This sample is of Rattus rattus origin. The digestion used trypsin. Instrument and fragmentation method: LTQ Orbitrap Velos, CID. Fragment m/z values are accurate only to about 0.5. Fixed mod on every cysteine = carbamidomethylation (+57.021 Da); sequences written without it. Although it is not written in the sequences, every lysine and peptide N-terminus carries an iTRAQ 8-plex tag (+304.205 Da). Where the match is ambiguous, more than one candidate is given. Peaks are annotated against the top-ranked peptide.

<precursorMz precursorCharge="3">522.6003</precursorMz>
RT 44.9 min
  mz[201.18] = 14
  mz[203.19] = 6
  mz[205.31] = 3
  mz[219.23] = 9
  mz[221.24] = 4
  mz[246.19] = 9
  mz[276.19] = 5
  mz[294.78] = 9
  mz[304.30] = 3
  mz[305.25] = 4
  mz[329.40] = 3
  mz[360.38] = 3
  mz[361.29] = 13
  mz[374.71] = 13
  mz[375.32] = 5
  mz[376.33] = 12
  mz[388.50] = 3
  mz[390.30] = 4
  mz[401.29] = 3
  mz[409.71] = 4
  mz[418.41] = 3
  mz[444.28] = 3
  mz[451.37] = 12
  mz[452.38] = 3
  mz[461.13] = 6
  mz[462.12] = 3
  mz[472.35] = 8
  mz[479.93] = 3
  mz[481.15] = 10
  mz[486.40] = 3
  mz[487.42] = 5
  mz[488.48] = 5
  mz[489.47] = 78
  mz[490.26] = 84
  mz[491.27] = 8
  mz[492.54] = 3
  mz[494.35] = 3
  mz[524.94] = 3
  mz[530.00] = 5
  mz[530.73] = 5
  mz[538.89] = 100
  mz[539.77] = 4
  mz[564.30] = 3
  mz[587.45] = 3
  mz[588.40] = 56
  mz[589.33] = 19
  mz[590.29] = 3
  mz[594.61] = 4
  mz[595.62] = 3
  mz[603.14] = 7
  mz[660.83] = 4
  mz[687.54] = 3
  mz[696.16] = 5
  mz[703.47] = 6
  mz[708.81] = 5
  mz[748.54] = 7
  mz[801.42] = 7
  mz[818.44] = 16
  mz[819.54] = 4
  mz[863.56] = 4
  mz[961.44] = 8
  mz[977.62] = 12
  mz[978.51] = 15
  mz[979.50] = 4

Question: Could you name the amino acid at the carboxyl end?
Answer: Arginine (R).

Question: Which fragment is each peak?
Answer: 246.19 (y2), 361.29 (y3), 490.26 (y4), 703.47 (y6), 818.44 (y7), 978.51 (y8), 376.33 (b1), 588.40 (b3), 748.54 (b4), 863.56 (b5), 977.62 (b6), 538.89 (b7++), 472.35 (y4-H2O), 961.44 (y8-NH3), 489.47 (b6++ or b2), 491.27 (y4 iso1), 819.54 (y7 iso1), 979.50 (y8 iso1)

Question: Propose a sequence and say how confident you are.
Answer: ALVCDNVEDAR
Assignment confidence: 0.99

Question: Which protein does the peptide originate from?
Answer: Structural maintenance of chromosomes protein 1A (Smc1a, Q9Z1M9, Rattus norvegicus), residues 616 to 626; the same sequence is also encoded elsewhere (other genes: 1).

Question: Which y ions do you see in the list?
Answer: y2, y3, y4, y6, y7 and y8.

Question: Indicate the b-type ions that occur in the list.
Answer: b1, b3, b4, b5, b6 and b7.

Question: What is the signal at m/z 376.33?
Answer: The peak at m/z 376.33 is assigned to b1, which represents the first residue (A), charge 1+.